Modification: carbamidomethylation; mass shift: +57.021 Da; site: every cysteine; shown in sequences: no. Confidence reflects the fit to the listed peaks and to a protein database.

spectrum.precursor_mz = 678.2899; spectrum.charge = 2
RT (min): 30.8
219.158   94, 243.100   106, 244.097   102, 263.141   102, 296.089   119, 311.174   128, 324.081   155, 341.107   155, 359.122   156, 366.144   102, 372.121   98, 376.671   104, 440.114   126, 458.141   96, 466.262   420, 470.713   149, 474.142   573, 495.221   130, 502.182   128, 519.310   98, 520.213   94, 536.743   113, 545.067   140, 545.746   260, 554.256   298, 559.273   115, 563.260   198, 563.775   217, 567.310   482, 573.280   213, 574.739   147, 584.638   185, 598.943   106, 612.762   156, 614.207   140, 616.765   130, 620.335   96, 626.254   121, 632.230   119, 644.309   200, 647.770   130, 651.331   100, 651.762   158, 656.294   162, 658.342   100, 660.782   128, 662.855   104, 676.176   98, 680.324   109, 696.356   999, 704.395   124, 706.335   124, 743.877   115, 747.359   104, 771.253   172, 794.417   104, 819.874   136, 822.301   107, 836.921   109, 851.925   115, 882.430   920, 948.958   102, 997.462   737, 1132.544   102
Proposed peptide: DDQDWETTFAK (secure, 99%)
Mods: none
Chemical formula: C59H82N14O23
Calculated monoisotopic mass: 1354.5677 Da
Precursor mass error: -1.8 ppm
Matched intensity: 43%
Stretches of unproven order: T8-K11
Assignments: 341.107: b3-H2O, 359.122: b3, 466.262: y4, 474.142: b4, 554.256: y9-H2O++, 563.260: y9++, 567.310: y5, 696.356: y6, 771.253: b6-H2O, 882.430: y7, 997.462: y8

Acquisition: Source species: Flavobacterium sp. F52. Experimental condition: strain: DSM2064 (UW101); material: whole cells; medium: minimal A medium with xyloglucan. Protease: trypsin. The instrument in this experiment was Orbitrap Fusion.